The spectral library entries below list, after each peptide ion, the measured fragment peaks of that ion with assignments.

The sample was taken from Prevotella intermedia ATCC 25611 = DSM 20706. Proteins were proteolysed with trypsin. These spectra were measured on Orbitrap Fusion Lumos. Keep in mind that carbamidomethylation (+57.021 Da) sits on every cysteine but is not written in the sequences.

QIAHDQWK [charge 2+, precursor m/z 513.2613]
84.080 37 imm(K-NH3)
86.096 22 imm(L/I)
110.071 87 imm(H)
129.066 23
129.102 100 y1-H2O+
130.086 78 y1-NH3+
147.112 58 y1+
159.091 53 imm(W)
167.092 20
175.107 41
175.119 50
185.092 22
195.087 29
196.144 57
197.128 49
203.102 20
214.155 72 a2+
288.203 25
333.192 27 y2+
357.172 35 y5++
384.219 63
397.182 20
412.729 63
444.224 21 y3-NH3+
463.254 51
482.759 23
484.266 72
491.764 20
504.256 67 precursor-H2O++
504.755 84 precursor-H2O++ 13C
515.283 26
547.262 24 b5-H2O+
548.248 32 b5-NH3+
576.277 44 y4+
630.372 86
675.320 20 b6-H2O+
676.307 39 b6-NH3+
713.336 27 y5+
784.372 65 y6+
824.451 67
Est. probability: 99%

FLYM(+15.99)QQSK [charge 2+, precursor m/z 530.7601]
84.081 5 imm(K-NH3)
86.097 40 imm(L/I)
101.071 3 imm(Q)
120.074 4
120.076 5
120.081 100 imm(F)
129.103 20 y1-H2O+
130.087 4 y1-NH3+
136.076 23 imm(Y)
147.114 6 y1+
178.243 3
185.166 9
212.104 3
230.083 7
233.152 3
233.167 69 a2+
234.147 7 y2+
237.125 3 y4-NH3++
249.161 5
257.127 4 int QQ
261.162 16 b2+
276.103 3 int M(+15.99)Q
311.108 4 int YM(+15.99)
344.196 3 y3-H2O+
345.179 4 y3-NH3+
362.206 6 y3+
400.688 5 y6++
472.256 5 y4-H2O+
473.240 6 y4-NH3+
490.266 8 y4+
532.782 3
559.235 6
573.304 8 y5-CH4SO+
637.303 14 y5+
690.284 3
736.368 30 y6-CH4SO+
800.367 35 y6+
849.453 5 y7-CH4SO+
906.361 3
913.451 6 y7+
Est. probability: 99%

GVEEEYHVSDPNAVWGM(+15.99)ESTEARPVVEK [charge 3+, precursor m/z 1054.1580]
129.102 33 a2+
147.113 15 y1+
157.097 17 b2+
159.091 61 imm(W)
212.103 26 int PN
258.145 15 a3+
276.156 12 y2+
283.140 22 int PNA
375.225 13 y3+
439.194 16 int HVSD
571.347 20 y5+
692.859 14
714.308 34 b13++
785.897 22 y14-CH4SO++
798.484 31 y7+
816.353 22 a7+
817.899 18 y14++
844.348 45 b7+
915.422 12 a8+
927.528 14 y8+
943.415 55 b8+
976.502 11
989.387 11
1008.998 22
1028.574 22 y9+
1033.158 19
1115.606 47 y10+
1127.464 18 b10-H2O+
1145.476 100 b10+
1244.650 35 y11+
1256.606 11
1327.688 12 y12-CH4SO+
1356.575 13 b12+
1384.707 80 y13-CH4SO+
1427.609 43 b13+
1448.706 44 y13+
1498.676 11 b27-H2O++
1526.679 50 b14+
1570.785 63 y14-CH4SO+
1634.785 29 y14+
Est. probability: 99%

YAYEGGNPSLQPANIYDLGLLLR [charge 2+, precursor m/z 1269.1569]
136.075 14 imm(Y)
147.112 3
175.119 6 y1+
185.092 4 int PS
207.113 5 a2+
235.107 8 b2+
258.145 4
275.171 3
287.102 3
288.204 4 y2+
293.113 7 int YE
346.208 7
350.134 4 int YEG
401.287 3 y3+
417.246 5
426.234 10 int PSLQ
488.283 7
504.172 4
559.322 4
571.393 10 y5+
684.477 32 y6+
710.279 6
738.271 4 b7-NH3+
755.298 7 b7+
799.503 6 y7+
801.448 5
827.422 5
962.566 11 y8+
1075.647 4 y9+
1189.695 7 y10+
1260.724 4 y11+
1357.782 100 y12+
1467.828 5 y13-H2O+
1468.820 13 y13-NH3+
1485.840 21 y13+
1598.926 10 y14+
1685.951 3 y15+
1686.957 4 y15+ 13C
1765.998 4 y16-NH3+
1783.008 38 y16+
Est. probability: 99%

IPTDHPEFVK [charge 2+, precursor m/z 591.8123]
86.096 21 imm(L/I)
110.071 25 imm(H)
115.086 6
120.081 8 imm(F)
129.102 35 y1-H2O+
130.086 19 y1-NH3+
136.075 15
147.113 48 y1+
171.113 8
175.119 11
178.244 8
183.149 9 a2+
211.144 9 b2+
235.108 6
246.181 26 y2+
314.135 8 int PTD
365.193 9
412.682 8
423.199 7
477.232 13
486.746 10 y8++
526.263 11 y9-H2O++
528.269 6
535.270 100 y9++
557.270 6
582.285 7
619.347 23 y5+
653.332 10
707.280 8
756.405 11 y6+
816.396 8
824.362 6
844.617 6
871.430 9 y7+
892.454 6
895.431 8
923.423 7
954.463 9 y8-H2O+
972.478 20 y8+
1069.533 16 y9+
Est. probability: 99%